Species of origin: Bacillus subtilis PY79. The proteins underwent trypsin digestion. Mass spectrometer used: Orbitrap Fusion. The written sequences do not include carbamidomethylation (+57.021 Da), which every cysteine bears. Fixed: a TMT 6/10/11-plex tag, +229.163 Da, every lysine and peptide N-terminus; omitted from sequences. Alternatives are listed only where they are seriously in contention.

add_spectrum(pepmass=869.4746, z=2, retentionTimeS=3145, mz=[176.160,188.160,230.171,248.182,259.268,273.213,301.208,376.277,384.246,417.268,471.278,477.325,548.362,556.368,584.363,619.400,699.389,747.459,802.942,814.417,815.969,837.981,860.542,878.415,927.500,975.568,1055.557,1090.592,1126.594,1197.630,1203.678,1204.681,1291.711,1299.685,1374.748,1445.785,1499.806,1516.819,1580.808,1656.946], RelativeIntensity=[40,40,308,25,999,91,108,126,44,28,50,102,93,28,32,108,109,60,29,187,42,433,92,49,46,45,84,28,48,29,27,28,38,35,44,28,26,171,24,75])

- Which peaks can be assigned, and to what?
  {"y1": 376.277, "y2": 477.325, "y3": 548.362, "y4": 619.400, "y5": 747.459, "y6": 860.542, "y7": 975.568, "y8": 1090.592, "y9": 1203.678, "b1": 301.208, "b6": 878.415, "b2-64": 384.246, "b3-64": 471.278, "b4-64": 584.363, "b5-64": 699.389, "b6-64": 814.417, "b7-64": 927.500, "b8-64": 1055.557, "b9-64": 1126.594, "b10-64": 1197.630, "a1": 273.213, "cleaved tag": 230.171, "y9 M+1": 1204.681}

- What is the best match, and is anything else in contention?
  {"AM(ox)SLDDLQAATK": "99%"}